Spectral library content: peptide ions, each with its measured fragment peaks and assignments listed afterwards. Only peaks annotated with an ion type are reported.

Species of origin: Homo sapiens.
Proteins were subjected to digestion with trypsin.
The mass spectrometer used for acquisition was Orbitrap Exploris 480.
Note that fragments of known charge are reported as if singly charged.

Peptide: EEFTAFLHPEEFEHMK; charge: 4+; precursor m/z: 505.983
231.097	66	a2
241.082	163	b2-H2O
259.096	64	b2
278.156	54	y2
398.222	93	FLH internal
406.164	159	b3
415.214	73	y3
469.257	103	AFLH internal
481.900	71	y11(3+)
482.230	114	y11(3+) M+1
808.380	182	y13(2+)
1046.465	999	y8
1165.524	84	y9-H2O
1183.526	286	y9
1296.615	247	y10
1443.678	663	y11
1514.714	501	y12
Probability: 0.99

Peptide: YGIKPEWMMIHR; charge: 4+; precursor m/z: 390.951
156.594	77	y2(2+)
159.093	296	W immonium
171.114	217	GI internal
175.120	328	y1
199.108	85	PE-CO internal
213.136	62	y3(2+)
226.158	48	KP internal
227.104	135	PE internal
312.180	424	y2
413.183	124	PEW internal
425.265	574	y3
428.704	49	y6-NH3(2+)
541.278	141	KPEW internal
556.305	999	y4
687.347	501	y5
873.431	403	y6
1002.472	136	y7
1099.524	588	y8
1227.618	509	y9
1397.723	438	y11
Probability: 0.99